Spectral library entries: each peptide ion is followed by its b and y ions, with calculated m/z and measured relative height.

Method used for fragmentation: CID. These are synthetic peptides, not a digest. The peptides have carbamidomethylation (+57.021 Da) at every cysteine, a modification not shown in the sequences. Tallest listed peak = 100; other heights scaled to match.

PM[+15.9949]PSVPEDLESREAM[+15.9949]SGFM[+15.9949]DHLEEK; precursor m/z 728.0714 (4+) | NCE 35
219.12 1 y5+++
245.10 30 b2+
257.46 1 y6+++
276.16 8 y2+
328.17 3 y5++
342.15 4 b3+
355.50 1 y8+++
374.50 1 y9+++
403.51 1 y10+++
405.20 4 y3+
429.18 2 b4+
452.53 2 y11+++
459.21 3 y7++
476.20 2 y12+++
518.28 5 y4+
519.22 2 y13+++
528.25 9 b5+
532.74 4 y8++
561.25 5 y9++
571.25 2 y14+++
600.26 12 y15+++
604.77 5 y10++
625.30 7 b6+
643.28 7 y16+++
655.34 15 y5+
677.82 6 b12++
678.28 6 y11++
713.80 16 y12++
719.31 58 y18+++
742.34 5 b13++
754.34 7 b7+
762.33 2 y19+++
770.37 7 y6+
777.86 4 b14++
778.32 8 y13++
827.70 23 y21+++
835.70 10 b22+++
851.38 6 b15++
856.37 9 y14++
856.71 9 y22+++
869.37 15 b8+
878.71 61 b23+++
889.06 10 y23+++
894.89 8 b16++
899.89 17 y15++
917.40 11 y7+
921.72 25 b24+++
923.40 7 b17++
938.08 7 y24+++
964.41 8 y16++
982.46 3 b9+
996.94 3 b18++
1020.95 11 y17++
1064.47 4 y8+
1070.46 1 b19++
1078.47 6 y18++
1111.50 3 b10+
1121.49 2 y9+
1127.97 5 b20++
1142.99 3 y19++
1191.51 100 y20++
1196.50 12 b21++
1198.53 1 b11+
1208.53 4 y10+
1241.05 7 y21++
1317.56 1 b23++
1333.09 1 y23++
1354.63 1 b12+
1355.56 1 y11+
1426.60 1 y12+
1555.64 1 y13+
1798.77 1 y15+

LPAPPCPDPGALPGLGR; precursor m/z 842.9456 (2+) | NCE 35
282.18 1 b3+
345.22 1 y3+
379.23 1 b4+
402.25 1 y4+
419.25 1 y9++
476.29 1 b5+
499.30 9 y5+
525.29 1 y11++
605.31 2 y12++
612.38 2 y6+
636.32 3 b6+
653.83 2 y13++
683.42 1 y7+
702.36 100 y14++
733.37 1 b7+
737.88 9 y15++
740.44 1 y8+
786.40 4 y16++
837.49 26 y9+
848.40 3 b8+
945.45 1 b9+
952.52 1 y10+
1002.47 1 b10+
1049.57 9 y11+
1073.51 2 b11+
1186.59 6 b12+
1209.60 1 y12+
1283.65 1 b13+
1306.66 7 y13+
1340.67 1 b14+
1403.71 3 y14+
1453.75 1 b15+
1474.75 3 y15+
1510.77 1 b16+

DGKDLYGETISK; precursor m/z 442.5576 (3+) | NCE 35
147.11 2 y1+
151.08 1 b3++
173.06 1 b2+
174.12 1 y3++
208.59 1 b4++
224.64 2 y4++
234.14 10 y2+
265.13 2 b5++
289.16 2 y5++
301.15 4 b3+
317.67 24 y6++
346.67 53 b6++
347.23 53 y3+
375.18 13 b7++
399.21 14 y7++
416.18 3 b4+
439.70 1 b8++
448.28 21 y4+
455.75 1 y8++
490.22 9 b9++
513.26 2 y9++
529.26 39 b5+
546.76 3 b10++
577.31 21 y10++
577.32 21 y5+
590.28 5 b11++
605.82 4 y11++
634.34 100 y6+
692.33 25 b6+
749.35 4 b7+
797.40 3 y7+
878.39 2 b8+
910.49 1 y8+
979.44 1 b9+
1092.52 1 b10+

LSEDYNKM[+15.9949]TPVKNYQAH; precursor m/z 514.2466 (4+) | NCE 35
156.08 1 y1+
201.12 2 b2+
227.11 1 y2+
259.62 1 y4++
316.64 1 y5++
319.50 1 y8+++
330.17 1 b3+
353.19 1 y9+++
355.17 1 y3+
380.69 1 y6++
402.20 1 y10+++
430.22 1 y7++
444.90 2 y11+++
445.19 2 b4+
478.75 4 y8++
482.91 1 y12+++
518.24 1 y4+
529.27 1 y9++
537.26 6 y13+++
549.74 1 b9++
567.27 1 b14+++
598.27 1 b10++
602.79 1 y10++
609.96 1 b15+++
632.28 1 y5+
633.64 1 b16+++
647.80 100 b11++
666.84 1 y11++
711.85 1 b12++
722.30 1 b6+
723.86 1 y12++
760.37 1 y6+
768.87 1 b13++
805.39 1 y13++
850.39 1 b7+
850.40 1 b14++
859.44 1 y7+
862.91 1 y14++
914.43 1 b15++
927.43 1 y15++
956.49 1 y8+
997.43 1 b8+
1057.54 1 y9+
1098.48 1 b9+
1204.58 1 y10+
1294.60 1 b11+
1536.74 1 b13+
1609.78 1 y13+

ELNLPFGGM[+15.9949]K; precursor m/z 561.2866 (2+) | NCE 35
243.13 2 b2+
278.13 1 y5++
294.15 1 y2+
326.66 1 y6++
351.17 1 y3+
357.18 7 b3+
383.20 1 y7++
408.19 4 y4+
440.22 2 y8++
470.26 8 b4+
496.77 1 y9++
555.26 1 y5+
567.31 1 b5+
652.31 100 y6+
714.38 1 b6+
765.40 8 y7+
771.40 1 b7+
828.43 1 b8+
879.44 9 y8+
975.46 1 b9+

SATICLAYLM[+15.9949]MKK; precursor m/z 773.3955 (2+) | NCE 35
260.12 15 b3+
275.21 6 y2+
373.21 9 b4+
406.25 14 y3+
415.22 1 y6++
507.28 3 y8++
533.24 11 b5+
553.28 26 y4+
587.30 26 y9++
643.84 39 y10++
646.32 6 b6+
666.37 34 y5+
694.36 72 y11++
700.34 15 b12++
717.36 15 b7+
729.88 31 y12++
829.43 63 y6+
880.42 11 b8+
900.47 79 y7+
993.51 7 b9+
1013.55 49 y8+
1140.54 8 b10+
1173.58 100 y9+
1271.58 14 b11+
1286.67 18 y10+
1387.71 2 y11+
1399.68 16 b12+
1458.75 1 y12+

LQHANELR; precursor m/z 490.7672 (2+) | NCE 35
175.12 19 y1+
225.63 16 b4++
242.15 18 b2+
288.20 6 y2+
347.17 5 b6++
370.20 100 y6++
379.21 66 b3+
403.71 6 b7++
434.23 24 y7++
450.25 20 b4+
531.29 25 y4+
564.29 5 b5+
602.33 25 y5+
693.33 11 b6+
739.38 71 y6+
806.42 14 b7+
867.44 4 y7+

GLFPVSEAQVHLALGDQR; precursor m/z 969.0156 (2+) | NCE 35
303.18 16 y2+
415.23 1 b4+
418.20 2 y3+
475.23 10 y4+
514.30 3 b5+
568.81 1 y10++
583.30 1 b11++
588.31 14 y5+
601.33 2 b6+
604.33 2 y11++
659.35 32 y6+
668.85 2 y12++
675.36 1 b13++
712.37 10 y13++
730.38 2 b7+
731.91 1 b14++
760.42 2 b15++
761.90 2 y14++
772.43 19 y7+
801.41 13 b8+
810.43 100 y15++
817.93 3 b16++
883.96 28 y16++
909.49 48 y8+
940.50 93 y17++

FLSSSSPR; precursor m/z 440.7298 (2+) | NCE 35
175.12 1 y1+
261.16 40 b2+
267.14 1 y5++
272.17 1 y2+
310.65 1 y6++
348.19 6 b3+
359.20 5 y3+
367.20 1 y7++
446.24 3 y4+
522.26 2 b5+
533.27 9 y5+
609.29 1 b6+
620.30 100 y6+
706.34 1 b7+
733.38 1 y7+

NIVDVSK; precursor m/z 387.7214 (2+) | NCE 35
147.11 1 y1+
224.62 1 y4++
228.13 32 b2+
234.14 1 y2+
274.16 1 y5++
327.20 2 b3+
330.70 2 y6++
333.21 1 y3+
442.23 1 b4+
448.24 5 y4+
541.30 1 b5+
547.31 100 y5+
628.33 1 b6+
660.39 1 y6+

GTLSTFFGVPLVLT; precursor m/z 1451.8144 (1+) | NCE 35
445.30 1 y4+
460.24 1 b5+
542.35 26 y5+
607.31 2 b6+
641.42 2 y6+
698.44 6 y7+
754.38 3 b7+
811.40 1 b8+
845.51 11 y8+
910.47 41 b9+
992.58 3 y9+
1007.52 3 b10+
1093.63 4 y10+
1120.60 20 b11+
1180.66 5 y11+
1219.67 83 b12+
1293.75 1 y12+
1332.76 100 b13+
1394.79 2 y13+